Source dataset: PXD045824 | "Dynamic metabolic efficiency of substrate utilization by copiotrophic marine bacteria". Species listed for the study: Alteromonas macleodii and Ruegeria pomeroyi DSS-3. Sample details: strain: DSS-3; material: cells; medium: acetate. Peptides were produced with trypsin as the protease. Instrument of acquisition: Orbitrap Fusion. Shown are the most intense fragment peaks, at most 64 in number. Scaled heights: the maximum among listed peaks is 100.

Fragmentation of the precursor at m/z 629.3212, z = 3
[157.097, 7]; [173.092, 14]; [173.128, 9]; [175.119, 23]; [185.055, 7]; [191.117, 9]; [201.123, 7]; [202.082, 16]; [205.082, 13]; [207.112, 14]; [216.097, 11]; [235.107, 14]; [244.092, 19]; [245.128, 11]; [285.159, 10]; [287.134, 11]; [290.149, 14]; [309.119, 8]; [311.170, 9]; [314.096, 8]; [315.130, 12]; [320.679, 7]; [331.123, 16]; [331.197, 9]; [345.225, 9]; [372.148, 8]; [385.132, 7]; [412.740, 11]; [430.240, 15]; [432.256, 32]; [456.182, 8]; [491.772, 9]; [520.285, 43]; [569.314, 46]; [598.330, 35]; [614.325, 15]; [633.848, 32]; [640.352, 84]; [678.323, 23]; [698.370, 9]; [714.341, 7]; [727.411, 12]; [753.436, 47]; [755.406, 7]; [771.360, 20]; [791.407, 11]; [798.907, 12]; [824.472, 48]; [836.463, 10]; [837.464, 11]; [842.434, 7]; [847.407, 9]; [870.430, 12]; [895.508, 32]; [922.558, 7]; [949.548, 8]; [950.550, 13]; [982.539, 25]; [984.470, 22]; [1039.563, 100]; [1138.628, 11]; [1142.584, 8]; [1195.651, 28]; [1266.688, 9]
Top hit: AAFSNEAGVGSAAIAHSAVR
Estimated probability: 0.99
Chemical formula: C80H128N26O27
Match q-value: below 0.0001
Protein match: Sodium:alanine symporter family protein (SPO2370, Q5LQW3)
Location: 326-345
Protein's organism: Ruegeria pomeroyi
Measured neutral mass: 1884.942 Da
Fragment assignments:
[157.097, 7] internal GV; [173.092, 14] unassigned; [173.128, 9] unassigned; [175.119, 23] y1; [185.055, 7] unassigned; [191.117, 9] unassigned; [201.123, 7] unassigned; [202.082, 16] internal SN; [205.082, 13] unassigned; [207.112, 14] internal FS-CO; [216.097, 11] internal GSA; [235.107, 14] internal FS; [244.092, 19] internal NE; [245.128, 11] unassigned; [285.159, 10] y5++; [287.134, 11] internal GSAA; [290.149, 14] b3; [309.119, 8] unassigned; [311.170, 9] unassigned; [314.096, 8] unassigned; [315.130, 12] internal NEA; [320.679, 7] y6++; [331.123, 16] internal SNE; [331.197, 9] unassigned; [345.225, 9] y3; [372.148, 8] internal NEAG; [385.132, 7] unassigned; [412.740, 11] y8++; [430.240, 15] unassigned; [432.256, 32] y4; [456.182, 8] unassigned; [491.772, 9] y10++; [520.285, 43] y11++; [569.314, 46] y5; [598.330, 35] y13++; [614.325, 15] unassigned; [633.848, 32] y14++; [640.352, 84] y6; [678.323, 23] unassigned; [698.370, 9] y15++; [714.341, 7] unassigned; [727.411, 12] unassigned; [753.436, 47] y7; [755.406, 7] unassigned; [771.360, 20] unassigned; [791.407, 11] unassigned; [798.907, 12] y17++; [824.472, 48] y8; [836.463, 10] unassigned; [837.464, 11] unassigned; [842.434, 7] unassigned; [847.407, 9] unassigned; [870.430, 12] unassigned; [895.508, 32] y9; [922.558, 7] unassigned; [949.548, 8] unassigned; [950.550, 13] unassigned; [982.539, 25] y10; [984.470, 22] unassigned; [1039.563, 100] y11; [1138.628, 11] y12; [1142.584, 8] unassigned; [1195.651, 28] y13; [1266.688, 9] y14